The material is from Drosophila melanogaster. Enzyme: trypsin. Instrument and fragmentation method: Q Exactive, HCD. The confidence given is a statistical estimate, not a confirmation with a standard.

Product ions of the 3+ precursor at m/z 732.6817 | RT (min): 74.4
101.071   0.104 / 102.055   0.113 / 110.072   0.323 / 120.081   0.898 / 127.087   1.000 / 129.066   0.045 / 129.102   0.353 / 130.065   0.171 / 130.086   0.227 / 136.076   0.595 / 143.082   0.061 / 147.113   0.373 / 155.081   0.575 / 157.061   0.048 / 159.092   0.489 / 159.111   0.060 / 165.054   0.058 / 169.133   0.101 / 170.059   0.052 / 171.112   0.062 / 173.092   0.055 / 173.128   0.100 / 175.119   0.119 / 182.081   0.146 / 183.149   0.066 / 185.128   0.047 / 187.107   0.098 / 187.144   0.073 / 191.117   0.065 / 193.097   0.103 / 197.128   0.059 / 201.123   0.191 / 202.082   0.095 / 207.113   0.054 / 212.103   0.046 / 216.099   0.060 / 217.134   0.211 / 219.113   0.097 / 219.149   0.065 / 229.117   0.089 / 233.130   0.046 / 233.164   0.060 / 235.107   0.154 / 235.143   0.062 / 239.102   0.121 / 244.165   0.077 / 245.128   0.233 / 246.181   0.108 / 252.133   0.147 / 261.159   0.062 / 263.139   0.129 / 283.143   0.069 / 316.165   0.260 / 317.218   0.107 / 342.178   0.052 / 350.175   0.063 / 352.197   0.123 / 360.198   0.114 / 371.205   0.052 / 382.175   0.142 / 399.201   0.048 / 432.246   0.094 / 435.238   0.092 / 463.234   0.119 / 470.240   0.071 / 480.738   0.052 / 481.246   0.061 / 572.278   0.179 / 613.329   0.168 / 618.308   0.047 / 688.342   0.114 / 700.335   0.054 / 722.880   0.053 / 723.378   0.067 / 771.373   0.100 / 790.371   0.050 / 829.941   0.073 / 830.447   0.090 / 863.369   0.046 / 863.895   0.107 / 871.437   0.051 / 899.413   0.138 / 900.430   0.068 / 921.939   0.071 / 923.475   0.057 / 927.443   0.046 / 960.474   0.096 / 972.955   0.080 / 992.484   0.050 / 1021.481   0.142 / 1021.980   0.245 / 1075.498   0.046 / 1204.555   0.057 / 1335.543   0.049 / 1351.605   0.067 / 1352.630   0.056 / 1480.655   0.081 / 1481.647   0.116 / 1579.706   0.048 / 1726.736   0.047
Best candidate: GPPFAFVEFEDARDADDAVK (confident)
Formula: C99H142N24O33
Precursor error: +2.8 ppm
Neutral mass: 2195.023 Da
Order taken from the database: G1-P2, A12-D14, A15-D16
Matched peaks: imm. E (102.055), imm. F (120.081), a2 (127.087), y1-H2O (129.102), y1-NH3 (130.086), y1 (147.113), b2 (155.081), y3 2+ (159.111), y2 (246.181), b3 (252.133), int(PFA) (316.165), y3 (317.218), int(PPF) (342.178), a4 (371.205), b4 (399.201), y4 (432.246), int(PFAF) (463.234), b5 (470.240), y9 2+ (480.738), y6 (618.308), y14 2+ (790.371), y15 2+ (863.895), y8-H2O (871.437), y16 2+ (899.413), y9 (960.474), y17 2+ (972.955), b9 (992.484), y18 2+ (1021.481), y18 2+ isotope (1021.980), y10 (1075.498), y11 (1204.555), y12 (1351.605), y13 (1480.655), y13 isotope (1481.647), y14 (1579.706)